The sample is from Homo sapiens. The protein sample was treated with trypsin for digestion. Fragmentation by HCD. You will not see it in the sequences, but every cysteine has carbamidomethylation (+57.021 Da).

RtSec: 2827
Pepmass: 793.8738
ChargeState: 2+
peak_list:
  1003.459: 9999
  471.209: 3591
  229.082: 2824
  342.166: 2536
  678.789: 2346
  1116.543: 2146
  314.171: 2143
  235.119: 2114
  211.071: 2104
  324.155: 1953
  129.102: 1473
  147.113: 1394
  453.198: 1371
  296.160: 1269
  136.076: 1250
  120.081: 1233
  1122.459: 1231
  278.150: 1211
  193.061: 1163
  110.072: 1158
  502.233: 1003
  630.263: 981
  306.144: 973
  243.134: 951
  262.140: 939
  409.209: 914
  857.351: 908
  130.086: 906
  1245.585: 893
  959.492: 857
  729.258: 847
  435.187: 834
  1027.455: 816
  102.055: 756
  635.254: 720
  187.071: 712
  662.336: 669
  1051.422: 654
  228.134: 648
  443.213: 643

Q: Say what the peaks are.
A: 1003.46 (y8) | 471.21 (b4) | 229.08 (b2) | 342.17 (b3) | 1116.54 (y9) | 314.17 (a3) | 211.07 (b2-H2O) | 324.16 (b3-H2O) | 129.10 (y1-H2O) | 147.11 (y1) | 453.20 (b4-H2O) | 502.23 (y8(2+)) | 243.13 (int(LE)) | 130.09 (y1-NH3) | 1245.59 (y10) | 729.26 (int(PEDEEE)) | 102.06 (E immonium) | 662.34 (y5) | 443.21 (a4)

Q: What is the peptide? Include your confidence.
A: [Acetyl]-EGLELPEDEEEKK, 0.99

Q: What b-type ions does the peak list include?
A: b2, b3 and b4.

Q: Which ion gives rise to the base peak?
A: m/z 1003.459 is y8: the last 8 residues (PEDEEEKK), charge 1+.

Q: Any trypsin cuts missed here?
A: 1: after K12.

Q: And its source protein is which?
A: Putative heat shock protein HSP 90-alpha A5 (HSP90AA5P, Q58FG0), residues 232 to 244 (not unique: other genes encoding it, 4).